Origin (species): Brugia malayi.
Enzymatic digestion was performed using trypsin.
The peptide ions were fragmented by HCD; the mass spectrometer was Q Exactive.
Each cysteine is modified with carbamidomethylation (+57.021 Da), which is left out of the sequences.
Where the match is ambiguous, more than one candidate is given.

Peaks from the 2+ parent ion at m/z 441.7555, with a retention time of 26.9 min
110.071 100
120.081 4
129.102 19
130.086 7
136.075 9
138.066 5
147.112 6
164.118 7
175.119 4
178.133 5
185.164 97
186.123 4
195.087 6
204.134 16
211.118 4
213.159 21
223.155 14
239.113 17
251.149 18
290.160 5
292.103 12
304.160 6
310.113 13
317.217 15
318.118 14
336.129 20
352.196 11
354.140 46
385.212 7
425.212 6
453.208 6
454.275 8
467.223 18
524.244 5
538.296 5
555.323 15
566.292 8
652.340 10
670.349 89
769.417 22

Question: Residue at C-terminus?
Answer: Lysine, symbol K.

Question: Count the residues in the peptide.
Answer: It contains 8 residues.

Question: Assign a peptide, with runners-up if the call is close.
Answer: LVDTHLGK
ID confidence: 0.99
Close rivals: none

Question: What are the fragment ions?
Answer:
  110.07 immonium H
  129.10 y_1-H2O
  130.09 y_1-NH3
  147.11 y_1
  185.16 a_2
  186.12 y_2-H2O
  204.13 y_2
  211.12 int TH-CO
  213.16 b_2
  223.16 int HL-CO
  239.11 int TH
  251.15 int HL
  317.22 y_3
  336.13 int DTH-H2O
  352.20 int THL
  354.14 int DTH
  385.21 y_7^2
  453.21 int VDTH
  454.28 y_4
  467.22 int DTHL
  538.30 y_5-NH3
  555.32 y_5
  566.29 b_5
  652.34 y_6-H2O
  670.35 y_6
  769.42 y_7

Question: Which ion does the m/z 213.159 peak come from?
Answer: The ion observed at m/z 213.159 is b_2. It represents the first 2 residues (LV), charge 1+.